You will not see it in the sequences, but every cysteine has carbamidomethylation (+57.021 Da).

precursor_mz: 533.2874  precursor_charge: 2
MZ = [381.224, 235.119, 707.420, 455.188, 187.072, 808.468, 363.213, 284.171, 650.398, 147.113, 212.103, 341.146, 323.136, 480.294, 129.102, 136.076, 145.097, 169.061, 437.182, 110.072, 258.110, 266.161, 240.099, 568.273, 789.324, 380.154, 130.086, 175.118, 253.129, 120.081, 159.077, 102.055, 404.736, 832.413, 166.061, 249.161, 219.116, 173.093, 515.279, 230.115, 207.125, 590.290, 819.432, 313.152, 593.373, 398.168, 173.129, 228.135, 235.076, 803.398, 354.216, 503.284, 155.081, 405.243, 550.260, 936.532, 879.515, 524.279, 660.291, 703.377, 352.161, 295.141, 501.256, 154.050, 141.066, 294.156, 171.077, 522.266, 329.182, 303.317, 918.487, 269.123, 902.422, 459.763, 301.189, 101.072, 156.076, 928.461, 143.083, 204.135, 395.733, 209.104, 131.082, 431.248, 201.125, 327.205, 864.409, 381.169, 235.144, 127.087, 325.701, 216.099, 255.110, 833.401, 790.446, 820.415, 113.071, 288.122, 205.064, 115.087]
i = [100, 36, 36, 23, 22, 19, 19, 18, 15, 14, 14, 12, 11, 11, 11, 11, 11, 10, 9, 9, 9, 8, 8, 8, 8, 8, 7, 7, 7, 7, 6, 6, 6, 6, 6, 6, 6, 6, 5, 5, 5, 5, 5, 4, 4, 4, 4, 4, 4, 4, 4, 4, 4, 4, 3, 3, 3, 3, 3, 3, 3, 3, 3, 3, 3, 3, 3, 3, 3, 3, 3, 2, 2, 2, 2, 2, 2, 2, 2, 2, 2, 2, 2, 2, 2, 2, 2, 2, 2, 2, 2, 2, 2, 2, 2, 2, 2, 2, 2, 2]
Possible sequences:
1. EGATGGLVPHK	0.99
Molecular formula: C46H76N14O15
Precursor error: -1.1 ppm
Explained intensity: 68%
Protein: Glucose-6-phosphate isomerase (PGI1, P83780)
Organism: Candida albicans
Termini: one end was not made by the enzyme
Order not shown by the fragments: none
Labelled peaks: y_1 (147.113), y_2 (284.171), y_3 (381.224), y_4 (480.294), y_5 (593.373), y_6 (650.398), y_6²⁺ (325.701), y_7 (707.420), y_7²⁺ (354.216), y_8 (808.468), y_8²⁺ (404.736), y_9 (879.515), y_10 (936.532), b_2 (187.072), b_3 (258.110), y_1-H2O (129.102), y_1-NH3 (130.086), y_2-H2O (266.161), y_3-H2O (363.213), y_8-H2O (790.446), y_8-H2O²⁺ (395.733), y_9-H2O²⁺ (431.248), y_10-H2O²⁺ (459.763), b_2-H2O (169.061), b_3-H2O (240.099), b_4-H2O (341.146), b_5-H2O (398.168), b_6-H2O (455.188), b_7-H2O (568.273), a_1 (102.055), a_2 (159.077), a_3 (230.115), precursor-H2O²⁺ (524.279), int AT-CO (145.097), int AT-H2O (155.081), int AT (173.093), int PH-CO (207.125), int TGG (216.099), int GGL (228.135), int PH (235.119), int GGLV (327.205), int TGGL (329.182), immonium H (110.072)

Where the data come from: Digestion: trypsin. The fragmentation method was HCD.